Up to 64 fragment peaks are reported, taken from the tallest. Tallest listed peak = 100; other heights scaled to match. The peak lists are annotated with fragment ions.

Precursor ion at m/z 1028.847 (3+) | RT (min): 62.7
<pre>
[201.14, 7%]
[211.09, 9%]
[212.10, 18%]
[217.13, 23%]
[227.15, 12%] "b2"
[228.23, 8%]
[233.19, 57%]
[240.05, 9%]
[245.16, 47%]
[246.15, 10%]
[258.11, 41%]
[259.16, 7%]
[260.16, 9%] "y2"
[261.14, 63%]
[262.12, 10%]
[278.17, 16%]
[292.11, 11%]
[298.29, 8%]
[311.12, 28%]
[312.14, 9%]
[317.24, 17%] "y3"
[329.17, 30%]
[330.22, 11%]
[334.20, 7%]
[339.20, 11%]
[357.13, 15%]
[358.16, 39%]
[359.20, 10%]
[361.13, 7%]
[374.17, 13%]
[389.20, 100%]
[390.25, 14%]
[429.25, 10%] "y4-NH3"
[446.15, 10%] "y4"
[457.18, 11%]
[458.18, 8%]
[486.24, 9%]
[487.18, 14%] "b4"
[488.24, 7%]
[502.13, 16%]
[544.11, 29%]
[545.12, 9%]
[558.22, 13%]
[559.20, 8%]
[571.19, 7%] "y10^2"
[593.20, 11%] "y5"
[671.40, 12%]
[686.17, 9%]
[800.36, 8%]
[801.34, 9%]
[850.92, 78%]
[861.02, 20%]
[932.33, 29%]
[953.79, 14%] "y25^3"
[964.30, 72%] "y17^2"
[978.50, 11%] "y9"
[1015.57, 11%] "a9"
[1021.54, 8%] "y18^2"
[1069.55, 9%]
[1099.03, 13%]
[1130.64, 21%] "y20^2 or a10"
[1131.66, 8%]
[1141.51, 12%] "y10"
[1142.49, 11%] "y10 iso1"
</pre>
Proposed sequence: IIPYQPLSMDPAAM(ox)VYHYGQTVFEGLK
Probability: 0.85
Other candidates: nothing close
Chemical formula: C143H214N32O40S2
Theoretical neutral mass: 3083.5137 Da
Share of listed intensity explained: 21%
From protein: Branched-chain-amino-acid aminotransferase 2 (ilvK, P39576)
Protein's organism: Bacillus subtilis

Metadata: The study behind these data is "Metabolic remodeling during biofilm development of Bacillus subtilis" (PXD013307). Origin (species): Bacillus subtilis subsp. subtilis NCIB 3610 = ATCC 6051 = DSM 10. Experimental condition: strain: NCIB 3610; material: pellicle biofilm cells; time: 32 h. Peptides were generated by digestion with trypsin. Fragmentation: HCD. The fragment scans are low resolution (about ±0.5 m/z).